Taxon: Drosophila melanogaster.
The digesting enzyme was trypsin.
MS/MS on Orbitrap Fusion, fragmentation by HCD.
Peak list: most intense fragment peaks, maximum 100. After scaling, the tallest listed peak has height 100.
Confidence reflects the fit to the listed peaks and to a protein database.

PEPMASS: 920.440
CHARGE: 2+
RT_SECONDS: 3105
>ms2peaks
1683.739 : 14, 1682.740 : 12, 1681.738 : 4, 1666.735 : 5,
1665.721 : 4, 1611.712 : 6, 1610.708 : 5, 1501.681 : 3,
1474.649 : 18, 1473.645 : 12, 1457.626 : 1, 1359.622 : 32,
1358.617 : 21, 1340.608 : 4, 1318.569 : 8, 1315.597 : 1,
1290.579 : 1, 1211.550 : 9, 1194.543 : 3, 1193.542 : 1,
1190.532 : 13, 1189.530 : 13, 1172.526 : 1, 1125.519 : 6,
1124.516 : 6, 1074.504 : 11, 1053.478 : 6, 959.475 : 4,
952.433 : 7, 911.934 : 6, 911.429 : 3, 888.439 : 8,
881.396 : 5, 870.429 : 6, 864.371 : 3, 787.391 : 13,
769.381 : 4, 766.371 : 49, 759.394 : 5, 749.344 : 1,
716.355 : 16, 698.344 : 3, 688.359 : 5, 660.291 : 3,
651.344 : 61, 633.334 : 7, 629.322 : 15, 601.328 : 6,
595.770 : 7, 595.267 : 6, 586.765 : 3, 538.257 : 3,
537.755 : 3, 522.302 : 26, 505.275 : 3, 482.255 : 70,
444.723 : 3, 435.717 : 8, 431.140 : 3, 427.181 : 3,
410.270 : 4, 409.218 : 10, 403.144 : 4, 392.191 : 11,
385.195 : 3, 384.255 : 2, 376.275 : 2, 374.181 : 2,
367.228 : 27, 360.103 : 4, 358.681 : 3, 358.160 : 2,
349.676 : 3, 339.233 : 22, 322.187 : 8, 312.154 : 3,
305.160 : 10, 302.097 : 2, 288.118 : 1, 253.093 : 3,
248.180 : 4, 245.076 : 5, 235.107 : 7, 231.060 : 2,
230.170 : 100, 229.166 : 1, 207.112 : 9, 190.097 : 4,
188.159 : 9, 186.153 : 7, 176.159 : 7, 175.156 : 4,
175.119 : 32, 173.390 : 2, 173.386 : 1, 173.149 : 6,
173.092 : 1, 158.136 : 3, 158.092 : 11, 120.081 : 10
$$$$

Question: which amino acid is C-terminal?
Arginine, i.e. R.

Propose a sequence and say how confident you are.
{"(+229.16)-HDFSATADDELSFR": "high"}

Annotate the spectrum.
175.12 (y1); 322.19 (y2); 409.22 (y3); 522.30 (y4); 651.34 (y5); 766.37 (y6); 881.40 (y7); 952.43 (y8); 1053.48 (y9); 1124.52 (y10); 1211.55 (y11); 1358.62 (y12); 1473.65 (y13); 367.23 (b1); 482.26 (b2); 629.32 (b3); 716.36 (b4); 787.39 (b5); 888.44 (b6); 959.48 (b7); 1074.50 (b8); 537.76 (b8(2+)); 1189.53 (b9); 595.27 (b9(2+)); 1318.57 (b10); 158.09 (y1-17); 305.16 (y2-17); 392.19 (y3-17); 505.28 (y4-17); 633.33 (y5-18); 749.34 (y6-17); 864.37 (y7-17); 1193.54 (y11-18); 1340.61 (y12-18); 698.34 (b4-18); 769.38 (b5-18); 870.43 (b6-18); 339.23 (a1); 601.33 (a3); 688.36 (a4); 759.39 (a5); 1290.58 (a10); 911.43 (precursor-18(2+)); 173.09 (internal-AT); 207.11 (internal-FS-28); 231.06 (internal-DD); 235.11 (internal-FS); 245.08 (internal-DE); 288.12 (internal-TAD); 302.10 (internal-ADD); 358.16 (internal-DEL); 360.10 (internal-DDE); 403.14 (internal-TADD); 431.14 (internal-ADDE); 120.08 (Imm-F); 230.17 (intact tag); 538.26 (b8(2+)+i); 595.77 (b9(2+)+i); 911.93 (precursor-18(2+)+i); 1125.52 (y10+i); 1190.53 (b9+i); 1359.62 (y12+i); 1474.65 (y13+i)

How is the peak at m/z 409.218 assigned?
The ion y3 gives the peak at m/z 409.218; it corresponds to the last 3 residues (SFR), charge 1+.

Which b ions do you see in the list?
b1, b2, b3, b4, b5, b6, b7, b8, b9 and b10.

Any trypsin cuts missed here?
No missed sites.